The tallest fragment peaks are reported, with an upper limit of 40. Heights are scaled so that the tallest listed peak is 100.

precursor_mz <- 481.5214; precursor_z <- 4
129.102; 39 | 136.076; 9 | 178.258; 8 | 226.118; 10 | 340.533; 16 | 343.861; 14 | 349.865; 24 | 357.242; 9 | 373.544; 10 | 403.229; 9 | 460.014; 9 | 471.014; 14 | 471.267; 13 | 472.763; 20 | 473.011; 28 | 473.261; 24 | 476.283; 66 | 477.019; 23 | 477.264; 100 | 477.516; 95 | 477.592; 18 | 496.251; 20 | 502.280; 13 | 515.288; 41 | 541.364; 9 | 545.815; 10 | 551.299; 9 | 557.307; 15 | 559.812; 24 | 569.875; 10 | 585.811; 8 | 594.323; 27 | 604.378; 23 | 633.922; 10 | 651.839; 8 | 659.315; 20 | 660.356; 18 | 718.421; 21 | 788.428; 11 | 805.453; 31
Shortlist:
1. RRRLSYNTASNKTRLS (fairly confident)
Monoisotopic mass: 1922.0558 Da
Matched intensity: 62%
Backbone bonds with an ion: 5 of 15
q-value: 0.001
Source protein: Large ribosomal subunit protein eL34 (RPL34, P49207)
Species: Homo sapiens
Observed mass: 1922.056 Da
Order not fixed by the main ion series: R1-T8, T13-S16
Assignments:
- 477.264: prec-NH3++++
- 477.516: prec-NH3++++ isotope
- 476.283: y4
- 515.288: b8-H2O++
- 805.453: y7
- 594.323: b10-H2O++
- 349.865: b8+++
- 559.812: b9++
- 477.019: prec-H2O++++
- 604.378: y5
- 718.421: y6
- 660.356: b11++
- 788.428: y7-NH3
- 373.544: b9+++
- 403.229: y7++
- 136.076: Y immonium
- 551.299: b9-NH3++
- 651.839: b11-NH3++

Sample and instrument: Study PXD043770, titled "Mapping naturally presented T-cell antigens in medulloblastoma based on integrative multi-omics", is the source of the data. The biological source of the sample is Homo sapiens. Measurement was carried out with no protease digestion. Instrument: Orbitrap Fusion Lumos; fragmentation: HCD.